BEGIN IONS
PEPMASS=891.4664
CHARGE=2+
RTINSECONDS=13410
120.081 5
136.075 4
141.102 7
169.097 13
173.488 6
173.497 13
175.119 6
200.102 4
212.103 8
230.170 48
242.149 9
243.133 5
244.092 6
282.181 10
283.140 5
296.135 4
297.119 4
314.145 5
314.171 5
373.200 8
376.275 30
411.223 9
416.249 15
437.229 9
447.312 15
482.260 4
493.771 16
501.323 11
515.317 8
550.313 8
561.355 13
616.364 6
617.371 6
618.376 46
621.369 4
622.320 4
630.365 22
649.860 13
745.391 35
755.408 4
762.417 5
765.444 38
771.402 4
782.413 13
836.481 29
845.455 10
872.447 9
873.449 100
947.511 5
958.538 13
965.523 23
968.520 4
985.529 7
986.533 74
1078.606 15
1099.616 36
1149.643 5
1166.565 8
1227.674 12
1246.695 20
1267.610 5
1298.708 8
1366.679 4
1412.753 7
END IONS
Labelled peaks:
175.119,y1+ +R
621.369,y5+
1166.565,y10+
1267.610,y11+ +T
1366.679,y12+ +V
416.249,b1+ +[TMT6plex]-W
515.317,b2+ +V
616.364,b3+ +T
136.075,Y immonium
230.170,cleaved tag
Peptide: [TMT6plex]-WVTPMMGELYGLR
Certainty: very likely
Calculated mass: 1780.9207 Da; Error: -1.4 ppm; Cleavages seen: 5 of 12; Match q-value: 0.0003; Observed mass: 1780.918 Da; Residues the ladder does not order: P4-E8, L9-L12

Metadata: Origin (species): Sus scrofa domesticus. Sample details: strain: Large White; material: myocardial tissue. The proteins were cleaved with trypsin. The fragmentation method was HCD, and the measurements were made on Orbitrap Fusion.